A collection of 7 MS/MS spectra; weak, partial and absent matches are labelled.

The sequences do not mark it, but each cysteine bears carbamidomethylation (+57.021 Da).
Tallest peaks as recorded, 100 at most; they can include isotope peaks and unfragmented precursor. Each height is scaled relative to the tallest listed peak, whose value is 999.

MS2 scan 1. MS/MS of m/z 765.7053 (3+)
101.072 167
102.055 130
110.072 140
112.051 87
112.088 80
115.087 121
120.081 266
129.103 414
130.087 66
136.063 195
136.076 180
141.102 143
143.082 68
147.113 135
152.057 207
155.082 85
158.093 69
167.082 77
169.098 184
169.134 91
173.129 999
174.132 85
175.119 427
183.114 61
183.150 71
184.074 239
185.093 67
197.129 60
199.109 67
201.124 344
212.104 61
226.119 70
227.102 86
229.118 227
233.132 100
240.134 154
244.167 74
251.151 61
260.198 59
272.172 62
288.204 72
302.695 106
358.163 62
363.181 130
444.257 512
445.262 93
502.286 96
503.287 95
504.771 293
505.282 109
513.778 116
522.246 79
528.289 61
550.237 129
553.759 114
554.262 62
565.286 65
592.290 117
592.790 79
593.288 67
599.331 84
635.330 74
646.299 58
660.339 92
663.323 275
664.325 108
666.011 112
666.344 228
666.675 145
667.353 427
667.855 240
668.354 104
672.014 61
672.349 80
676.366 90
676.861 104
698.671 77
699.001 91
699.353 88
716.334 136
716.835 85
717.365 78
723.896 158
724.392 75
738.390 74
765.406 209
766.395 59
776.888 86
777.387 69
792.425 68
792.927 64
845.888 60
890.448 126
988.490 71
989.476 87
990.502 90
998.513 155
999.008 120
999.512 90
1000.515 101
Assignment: TVPSNNHLPIDNRPNT(+79.97)PTAR selected as M+1 [85%]
Species: Neurospora crassa
Annotation: y1 175.12, y4 444.26, y9(2+) 553.76, y12(2+) 716.33, y18(3+) 698.67, b2 201.12, y1-NH3 158.09, y7-H3PO4 738.39, y9-H3PO4(2+) 504.77, y12-H3PO4(2+) 667.35, y13-H3PO4(2+) 723.90, y14-H3PO4(2+) 792.43, y18-H3PO4(2+) 998.51, b2-H2O 183.11, b10-H2O(2+) 528.29, a2 173.13, int. PSNNH 550.24, int. PSNNHL 663.32, Imm-H 110.07, Imm-R-NH3 112.09, a2 isotope 174.13, y4 isotope 445.26, y9(2+) isotope 554.26, int. PSNNHL isotope 664.33, y12-H3PO4(2+) isotope 667.86, y12-H3PO4(2+) 2nd isotope 668.35, y18(3+) isotope 699.00, y12(2+) isotope 716.84, y13-H3PO4(2+) isotope 724.39, y14-H3PO4(2+) isotope 792.93, y18-H3PO4(2+) isotope 999.01, y18-H3PO4(2+) 2nd isotope 999.51

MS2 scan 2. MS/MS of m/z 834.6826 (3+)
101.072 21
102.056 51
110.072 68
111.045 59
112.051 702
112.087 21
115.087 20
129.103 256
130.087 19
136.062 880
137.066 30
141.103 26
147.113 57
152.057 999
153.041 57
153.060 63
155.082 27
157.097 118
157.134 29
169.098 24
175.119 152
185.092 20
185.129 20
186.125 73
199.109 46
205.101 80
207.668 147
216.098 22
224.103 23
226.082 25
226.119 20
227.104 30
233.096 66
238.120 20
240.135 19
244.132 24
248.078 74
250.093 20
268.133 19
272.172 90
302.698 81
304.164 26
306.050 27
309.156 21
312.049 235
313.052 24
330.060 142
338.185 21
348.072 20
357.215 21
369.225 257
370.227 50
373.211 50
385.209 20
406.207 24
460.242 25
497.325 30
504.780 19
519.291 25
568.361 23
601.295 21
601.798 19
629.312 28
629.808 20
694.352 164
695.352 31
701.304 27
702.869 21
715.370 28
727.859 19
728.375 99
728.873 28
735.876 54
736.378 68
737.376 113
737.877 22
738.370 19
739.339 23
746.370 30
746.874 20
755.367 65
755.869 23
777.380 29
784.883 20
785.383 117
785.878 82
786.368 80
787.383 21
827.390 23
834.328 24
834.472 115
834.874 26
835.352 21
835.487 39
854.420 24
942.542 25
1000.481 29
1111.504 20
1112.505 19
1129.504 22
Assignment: TMS(+79.97)AGS(+79.97)VSSN(+0.98)NSSSTSSSLAKPPR selected as M+1 [40%] / TMS(+79.97)AGS(+79.97)VSSNN(+0.98)SSSTSSSLAKPPR selected as M+1 [35%]
Annotation for the first candidate: y1 175.12, y2 272.17, y3 369.23, y4 497.33, y5 568.36, y9 942.54, y17(2+) 854.42, b2 233.10, a2 205.10, Imm-R-NH3 112.09, y3 isotope 370.23

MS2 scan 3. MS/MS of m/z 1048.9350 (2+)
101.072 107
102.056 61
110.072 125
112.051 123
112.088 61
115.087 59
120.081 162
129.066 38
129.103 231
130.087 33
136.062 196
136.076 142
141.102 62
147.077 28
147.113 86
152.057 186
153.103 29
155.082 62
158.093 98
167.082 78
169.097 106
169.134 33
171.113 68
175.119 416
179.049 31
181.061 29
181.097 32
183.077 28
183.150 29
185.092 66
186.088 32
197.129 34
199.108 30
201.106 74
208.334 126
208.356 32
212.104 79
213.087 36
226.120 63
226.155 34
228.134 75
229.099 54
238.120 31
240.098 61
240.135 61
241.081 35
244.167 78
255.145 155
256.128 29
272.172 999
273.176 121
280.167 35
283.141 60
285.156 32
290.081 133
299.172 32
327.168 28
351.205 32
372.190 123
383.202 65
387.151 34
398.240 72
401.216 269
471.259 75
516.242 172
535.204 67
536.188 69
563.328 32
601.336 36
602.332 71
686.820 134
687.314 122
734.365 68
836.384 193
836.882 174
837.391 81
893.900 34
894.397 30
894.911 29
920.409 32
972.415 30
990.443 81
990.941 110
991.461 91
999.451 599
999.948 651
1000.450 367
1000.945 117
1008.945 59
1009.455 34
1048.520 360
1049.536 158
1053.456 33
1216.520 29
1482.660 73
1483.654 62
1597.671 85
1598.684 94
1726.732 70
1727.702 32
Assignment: AAS(+79.97)DALDRYATSYDDEPR selected as M+1 [99%]
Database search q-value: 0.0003; Species: Neurospora crassa
Annotation: y1 175.12, y2 272.17, y3 401.22, y4 516.24, y9 1053.46, y10 1216.52, y11(2+) 686.82, y14(2+) 836.38, y15(2+) 893.90, y1-NH3 158.09, y2-NH3 255.15, y3-H2O 383.20, b3-H3PO4 212.10, b14-H3PO4 1482.66, b15-H3PO4 1597.67, b16-H3PO4 1726.73, a2 115.09, p-H3PO4(2+) 999.45, Imm-E 102.06, Imm-R-NH3 112.09, Imm-Y 136.08, y2 isotope 273.18, y14(2+) isotope 836.88, y14(2+) 2nd isotope 837.39, y15(2+) isotope 894.40, p-H3PO4(2+) isotope 999.95, p-H3PO4(2+) 2nd isotope 1000.45, p-H3PO4(2+) 3rd isotope 1000.95, b14-H3PO4 isotope 1483.65, b15-H3PO4 isotope 1598.68

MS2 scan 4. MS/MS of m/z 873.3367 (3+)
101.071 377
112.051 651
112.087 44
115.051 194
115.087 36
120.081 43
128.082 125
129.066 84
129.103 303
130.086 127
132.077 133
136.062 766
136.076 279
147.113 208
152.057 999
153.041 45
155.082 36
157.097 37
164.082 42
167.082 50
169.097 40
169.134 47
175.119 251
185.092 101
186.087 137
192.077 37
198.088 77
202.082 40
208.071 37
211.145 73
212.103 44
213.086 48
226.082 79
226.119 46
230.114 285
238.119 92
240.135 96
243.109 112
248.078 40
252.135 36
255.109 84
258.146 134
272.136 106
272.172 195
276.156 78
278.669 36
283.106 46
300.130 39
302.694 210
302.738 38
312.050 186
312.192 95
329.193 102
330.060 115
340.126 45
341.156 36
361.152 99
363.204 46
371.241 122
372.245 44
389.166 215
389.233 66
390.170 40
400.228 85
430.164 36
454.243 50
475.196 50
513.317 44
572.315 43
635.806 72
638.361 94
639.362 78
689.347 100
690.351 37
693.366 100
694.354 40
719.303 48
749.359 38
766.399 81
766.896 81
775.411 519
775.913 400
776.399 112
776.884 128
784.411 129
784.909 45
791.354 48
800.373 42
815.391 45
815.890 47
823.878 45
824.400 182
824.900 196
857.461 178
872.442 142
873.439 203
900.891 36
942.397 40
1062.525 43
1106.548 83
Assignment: GGQGGYTSDMQS(+79.97)PGRSS(+79.97)DAGGDLEK selected as M+1 [45%] / GGQGGYTSDMQS(+79.97)PGRS(+79.97)SDAGGDLEK selected as M+1 [35%]
Annotation for the first candidate: y1 147.11, y2 276.16, y7 689.35, b2 115.05, b3 243.11, b4 300.13, y1-H2O 129.10, y1-NH3 130.09, y2-H2O 258.15, y13-H3PO4(2+) 635.81, y14-H3PO4(2+) 719.30, b3-NH3 226.08, b4-NH3 283.11, b5-NH3 340.13, a4 272.14, Imm-Q 101.07, Imm-R-NH3 112.09, Imm-Y 136.08, y7 isotope 690.35

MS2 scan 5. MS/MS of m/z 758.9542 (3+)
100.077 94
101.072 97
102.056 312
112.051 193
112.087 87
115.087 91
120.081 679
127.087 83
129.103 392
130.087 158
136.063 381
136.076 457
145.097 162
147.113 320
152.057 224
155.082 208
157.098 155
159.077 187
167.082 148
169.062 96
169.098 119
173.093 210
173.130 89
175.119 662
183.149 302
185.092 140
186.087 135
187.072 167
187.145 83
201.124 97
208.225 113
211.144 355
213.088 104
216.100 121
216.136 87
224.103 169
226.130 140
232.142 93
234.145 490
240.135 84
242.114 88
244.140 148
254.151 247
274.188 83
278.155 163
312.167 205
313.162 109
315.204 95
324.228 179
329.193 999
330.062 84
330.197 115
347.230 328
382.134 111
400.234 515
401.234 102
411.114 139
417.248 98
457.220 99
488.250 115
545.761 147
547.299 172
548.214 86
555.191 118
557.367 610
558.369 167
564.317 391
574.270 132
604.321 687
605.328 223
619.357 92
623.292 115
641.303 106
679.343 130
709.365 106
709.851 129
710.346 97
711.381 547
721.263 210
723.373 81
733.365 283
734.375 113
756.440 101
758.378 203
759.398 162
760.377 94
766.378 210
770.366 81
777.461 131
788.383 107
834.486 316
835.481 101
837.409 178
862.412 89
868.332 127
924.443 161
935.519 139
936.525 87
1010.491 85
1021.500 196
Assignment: RSS(+79.97)SGPSFES(+79.97)DDEEGFAPGR selected as M+1 [40%] / RSSS(+79.97)GPSFES(+79.97)DDEEGFAPGR selected as M+1 [25%] / RS(+79.97)SSGPSFES(+79.97)DDEEGFAPGR selected as M+1 [15%] / RSS(+79.97)SGPS(+79.97)FESDDEEGFAPGR selected as M+1 [5%]
Species: Neurospora crassa
Annotation for the first candidate: y1 175.12, y2 232.14, y3 329.19, y4 400.23, y5 547.30, y6 604.32, y7 733.37, y8 862.41, b2 244.14, b5 555.19, y3-NH3 312.17, b2-H2O 226.13, b3-H3PO4 313.16, b5-H3PO4 457.22, b7-H3PO4 641.30, b7-H2O 721.26, b8-H2O 868.33, int. SGP-H2O 224.10, int. SGP 242.11, Imm-E 102.06, Imm-R-NH3 112.09, Imm-F 120.08, y3 isotope 330.20, y4 isotope 401.23, y6 isotope 605.33, y7 isotope 734.38

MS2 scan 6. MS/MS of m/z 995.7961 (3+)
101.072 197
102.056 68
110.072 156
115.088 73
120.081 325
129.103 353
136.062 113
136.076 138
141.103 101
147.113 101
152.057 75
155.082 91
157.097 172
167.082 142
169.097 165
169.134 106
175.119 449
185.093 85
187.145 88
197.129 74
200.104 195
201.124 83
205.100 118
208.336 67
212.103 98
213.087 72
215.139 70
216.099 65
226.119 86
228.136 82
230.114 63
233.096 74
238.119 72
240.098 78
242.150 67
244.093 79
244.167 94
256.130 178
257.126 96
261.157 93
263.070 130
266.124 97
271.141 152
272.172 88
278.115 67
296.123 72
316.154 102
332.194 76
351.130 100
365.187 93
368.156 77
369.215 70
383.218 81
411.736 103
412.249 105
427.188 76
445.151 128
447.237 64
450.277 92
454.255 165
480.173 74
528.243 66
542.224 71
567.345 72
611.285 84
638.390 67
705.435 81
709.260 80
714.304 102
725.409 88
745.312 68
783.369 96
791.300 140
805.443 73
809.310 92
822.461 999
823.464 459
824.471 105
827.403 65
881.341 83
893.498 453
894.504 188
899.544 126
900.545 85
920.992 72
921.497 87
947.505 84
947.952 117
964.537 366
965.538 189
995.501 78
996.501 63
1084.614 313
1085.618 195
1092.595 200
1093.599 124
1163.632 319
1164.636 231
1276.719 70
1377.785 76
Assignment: TMM(+15.99)DGGSLPS(+79.97)PTYTATIAQAAPSAIAAHR selected as M+2 [50%] / TMM(+15.99)DGGSLPSPTYT(+79.97)ATIAQAAPSAIAAHR selected as M+2 [10%] / TMM(+15.99)DGGS(+79.97)LPSPTYTATIAQAAPSAIAAHR selected as M+2 [10%] / TMM(+15.99)DGGSLPSPT(+79.97)YTATIAQAAPSAIAAHR selected as M+2 [10%]
Annotation for the first candidate: y1 175.12, y3 383.22, y4 454.26, y5 567.35, y7 725.41, y8 822.46, y8(2+) 411.74, y9 893.50, y10 964.54, y11 1092.60, y12 1163.63, y13 1276.72, b2 233.10, b8 809.31, y8-NH3 805.44, y10-NH3 947.51, b8-H2O 791.30, a2 205.10, int. APS-H2O 238.12, int. APS 256.13, int. AQA 271.14, int. PSAI 369.22, Imm-Q 101.07, Imm-H 110.07, Imm-Y 136.08, y8 isotope 823.46, y8 2nd isotope 824.47, y9 isotope 894.50, y10 isotope 965.54, y11 isotope 1093.60, y12 isotope 1164.64

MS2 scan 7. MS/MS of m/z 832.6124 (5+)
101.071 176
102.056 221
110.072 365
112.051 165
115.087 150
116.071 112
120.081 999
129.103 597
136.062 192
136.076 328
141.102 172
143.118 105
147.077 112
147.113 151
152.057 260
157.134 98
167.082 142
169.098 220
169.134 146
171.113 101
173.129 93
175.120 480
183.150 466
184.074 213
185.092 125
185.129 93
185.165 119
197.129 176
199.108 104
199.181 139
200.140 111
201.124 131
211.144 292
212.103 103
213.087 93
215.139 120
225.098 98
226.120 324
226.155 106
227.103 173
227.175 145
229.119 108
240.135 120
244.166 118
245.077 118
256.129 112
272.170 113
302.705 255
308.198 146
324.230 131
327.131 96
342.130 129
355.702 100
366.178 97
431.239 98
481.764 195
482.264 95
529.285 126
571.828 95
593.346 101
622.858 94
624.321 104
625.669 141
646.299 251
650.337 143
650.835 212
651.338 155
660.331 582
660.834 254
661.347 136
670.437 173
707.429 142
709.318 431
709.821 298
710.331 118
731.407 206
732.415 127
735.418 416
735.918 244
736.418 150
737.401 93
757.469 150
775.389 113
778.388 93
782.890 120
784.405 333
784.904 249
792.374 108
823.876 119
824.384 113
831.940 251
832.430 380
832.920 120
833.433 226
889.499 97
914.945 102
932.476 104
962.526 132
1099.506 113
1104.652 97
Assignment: unknown

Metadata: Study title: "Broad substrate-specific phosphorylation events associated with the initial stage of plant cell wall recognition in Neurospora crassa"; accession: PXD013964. This one is from Neurospora crassa. Proteins were digested with trypsin. The data come from Q Exactive.